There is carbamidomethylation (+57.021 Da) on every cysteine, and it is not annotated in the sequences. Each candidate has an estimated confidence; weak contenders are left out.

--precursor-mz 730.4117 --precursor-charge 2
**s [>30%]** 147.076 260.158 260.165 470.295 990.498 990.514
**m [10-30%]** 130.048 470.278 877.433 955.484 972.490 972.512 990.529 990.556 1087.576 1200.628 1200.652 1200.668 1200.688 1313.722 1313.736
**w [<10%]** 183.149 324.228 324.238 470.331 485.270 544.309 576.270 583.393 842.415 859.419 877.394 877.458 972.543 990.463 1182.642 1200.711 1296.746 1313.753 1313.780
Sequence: ITTVNSFNLPILQ - fairly confident, 85%
Modifications: none
Elemental formula: C67H110N16O20
Calculated mass: 1458.8082 Da
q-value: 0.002
Measured neutral mass: 1458.809 Da
Order not fixed by the main ion series: I1-N8
Peak assignments:
y1: 147.076
y2: 260.158
y4: 470.295
y5: 583.393
b8: 877.433
b9: 990.529
b10: 1087.576
b11: 1200.668
b12: 1313.753
y1-NH3: 130.048
b8-H2O: 859.419
b9-H2O: 972.512
b11-H2O: 1182.642
LPI internal: 324.228

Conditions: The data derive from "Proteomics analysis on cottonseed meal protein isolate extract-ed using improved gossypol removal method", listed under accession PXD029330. Sample origin: Gossypium hirsutum. Sample conditions: material: cottonseed meal protein isolate; treatment: gossypol removal (phosphoric acid in ethanol). The digest was prepared with trypsin. Source instrument: TripleTOF 6600.